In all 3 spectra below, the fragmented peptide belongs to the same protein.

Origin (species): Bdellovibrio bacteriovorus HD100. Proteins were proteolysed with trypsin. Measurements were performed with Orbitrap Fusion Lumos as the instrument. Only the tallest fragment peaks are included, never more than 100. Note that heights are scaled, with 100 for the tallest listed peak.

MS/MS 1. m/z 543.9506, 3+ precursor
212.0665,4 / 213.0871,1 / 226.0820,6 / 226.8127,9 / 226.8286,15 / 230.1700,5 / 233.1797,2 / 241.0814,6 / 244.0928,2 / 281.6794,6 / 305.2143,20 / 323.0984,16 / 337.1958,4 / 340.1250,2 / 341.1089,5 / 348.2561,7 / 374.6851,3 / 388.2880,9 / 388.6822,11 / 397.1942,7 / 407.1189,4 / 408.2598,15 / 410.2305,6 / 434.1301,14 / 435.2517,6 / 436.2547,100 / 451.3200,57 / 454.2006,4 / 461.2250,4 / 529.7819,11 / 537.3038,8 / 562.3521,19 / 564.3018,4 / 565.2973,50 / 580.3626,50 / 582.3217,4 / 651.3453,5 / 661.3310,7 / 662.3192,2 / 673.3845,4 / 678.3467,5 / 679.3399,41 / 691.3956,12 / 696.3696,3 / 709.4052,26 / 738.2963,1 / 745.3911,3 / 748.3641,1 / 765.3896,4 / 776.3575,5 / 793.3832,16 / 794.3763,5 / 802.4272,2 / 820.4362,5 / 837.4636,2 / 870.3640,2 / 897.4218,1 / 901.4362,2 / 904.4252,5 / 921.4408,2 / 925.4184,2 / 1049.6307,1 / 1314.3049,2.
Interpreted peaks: y1 (451.3200), y2 (580.3626), y3 (709.4052), y4 (837.4636), b1 (436.2547), b2 (565.2973), b3 (679.3399), b4 (793.3832), b5 (921.4408), y2-H2O (562.3521), y2-H2O²⁺ (281.6794), y3-H2O (691.3956), y4-NH3 (820.4362), y4-H2O²⁺ (410.2305), b3-H2O (661.3310), b3-NH3 (662.3192), b4-NH3 (776.3575), a1 (408.2598), a2 (537.3038), a3 (651.3453), a4 (765.3896), internal-EN-H2O (226.0820), internal-EN (244.0928), whole tag (305.2143)
Putative peptide: (tmtpro)-MENNQEEK(tmtpro) [0.99]

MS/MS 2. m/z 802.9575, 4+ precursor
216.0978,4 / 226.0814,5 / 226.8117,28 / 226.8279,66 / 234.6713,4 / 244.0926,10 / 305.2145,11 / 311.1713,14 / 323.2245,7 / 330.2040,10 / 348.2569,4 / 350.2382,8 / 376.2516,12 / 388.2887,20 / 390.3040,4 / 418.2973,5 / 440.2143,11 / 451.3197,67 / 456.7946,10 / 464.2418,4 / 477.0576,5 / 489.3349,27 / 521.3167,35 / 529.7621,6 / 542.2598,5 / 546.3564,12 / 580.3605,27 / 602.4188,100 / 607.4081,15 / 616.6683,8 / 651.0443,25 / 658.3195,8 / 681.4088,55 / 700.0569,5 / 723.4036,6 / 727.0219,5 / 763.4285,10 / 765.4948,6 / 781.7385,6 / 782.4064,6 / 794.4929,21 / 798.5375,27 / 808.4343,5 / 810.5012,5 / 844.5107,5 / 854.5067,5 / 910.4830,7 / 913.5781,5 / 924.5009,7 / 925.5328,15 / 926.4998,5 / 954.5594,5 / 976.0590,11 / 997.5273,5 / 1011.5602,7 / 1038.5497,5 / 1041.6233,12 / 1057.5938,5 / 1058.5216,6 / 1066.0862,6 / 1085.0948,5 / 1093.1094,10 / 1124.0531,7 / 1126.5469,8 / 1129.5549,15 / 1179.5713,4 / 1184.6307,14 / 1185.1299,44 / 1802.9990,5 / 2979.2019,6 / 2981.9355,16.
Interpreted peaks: y1 (451.3197), y2 (580.3605), y3 (681.4088), y4 (794.4929), y5 (925.5328), y13³⁺ (723.4036), b1 (376.2516), b2 (489.3349), b3 (602.4188), b5 (798.5375), b7 (1041.6233), b12²⁺ (976.0590), b13²⁺ (1057.5938), b14²⁺ (1093.1094), a1 (348.2569), internal-NE-CO (216.0978), internal-NE-H2O (226.0814), internal-NE (244.0926), internal-PVN (311.1713), internal-PVNE (440.2143), internal-SENK(tmtpro) (763.4285), whole tag (305.2145)
Putative peptide: (tmtpro)-AILPVNEFSENK(tmtpro)YAVMLTEK(tmtpro) [0.99]

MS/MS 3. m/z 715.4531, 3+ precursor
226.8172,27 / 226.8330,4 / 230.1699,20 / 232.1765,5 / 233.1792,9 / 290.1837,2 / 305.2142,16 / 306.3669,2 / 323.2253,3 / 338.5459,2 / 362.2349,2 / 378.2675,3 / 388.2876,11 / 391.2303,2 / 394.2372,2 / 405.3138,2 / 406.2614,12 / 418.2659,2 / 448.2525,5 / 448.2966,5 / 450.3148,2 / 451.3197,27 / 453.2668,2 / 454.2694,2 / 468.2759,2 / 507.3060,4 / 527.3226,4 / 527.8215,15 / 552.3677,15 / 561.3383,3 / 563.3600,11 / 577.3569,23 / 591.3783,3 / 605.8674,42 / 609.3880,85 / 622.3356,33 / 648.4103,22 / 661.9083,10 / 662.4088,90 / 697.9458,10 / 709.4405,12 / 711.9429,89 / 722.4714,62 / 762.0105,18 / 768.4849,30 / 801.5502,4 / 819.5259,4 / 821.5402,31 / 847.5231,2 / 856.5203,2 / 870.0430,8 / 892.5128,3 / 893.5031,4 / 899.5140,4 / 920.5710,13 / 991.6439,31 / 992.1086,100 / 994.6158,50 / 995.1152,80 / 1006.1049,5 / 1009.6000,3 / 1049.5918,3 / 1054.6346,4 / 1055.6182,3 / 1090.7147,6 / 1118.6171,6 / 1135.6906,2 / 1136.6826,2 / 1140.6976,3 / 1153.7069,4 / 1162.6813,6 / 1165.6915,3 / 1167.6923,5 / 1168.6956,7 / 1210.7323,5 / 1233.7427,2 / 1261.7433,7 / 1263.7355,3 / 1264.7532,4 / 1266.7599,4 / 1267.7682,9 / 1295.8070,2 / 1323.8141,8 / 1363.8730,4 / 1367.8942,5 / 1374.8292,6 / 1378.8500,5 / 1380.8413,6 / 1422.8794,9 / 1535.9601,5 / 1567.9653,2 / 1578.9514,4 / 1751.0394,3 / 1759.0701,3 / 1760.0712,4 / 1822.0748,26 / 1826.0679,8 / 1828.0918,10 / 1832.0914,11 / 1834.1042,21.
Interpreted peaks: y1 (451.3197), y2 (552.3677), y3 (609.3880), y4 (722.4714), y5 (821.5402), y7 (991.6439), y8 (1090.7147), y9²⁺ (762.0105), y10²⁺ (819.5259), y11²⁺ (870.0430), b1 (406.2614), b2 (507.3060), b3 (622.3356), b4 (1054.6346), b4²⁺ (527.8215), b5 (1153.7069), b5²⁺ (577.3569), b6 (1210.7323), b6²⁺ (605.8674), b7 (1323.8141), b7²⁺ (662.4088), b8 (1422.8794), b8²⁺ (711.9429), b9 (1535.9601), b9²⁺ (768.4849), b11²⁺ (847.5231), y3-H2O (591.3783), b5-H2O (1135.6906), b5-NH3 (1136.6826), a1 (378.2675), a7 (1295.8070), whole tag (305.2142)
Putative peptide: (tmtpro)-TTDK(tmtpro)VGLVIGTK(tmtpro) [0.99]

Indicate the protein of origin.
DNA gyrase subunit A (gyrA, Q6MRR7).

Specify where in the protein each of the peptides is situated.
MENNQEEK (1-8), AILPVNEFSENKYAVMLTEK (600-619), TTDKVGLVIGTK (745-756).

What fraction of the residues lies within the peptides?
Coverage = 40/827 residues = 5%.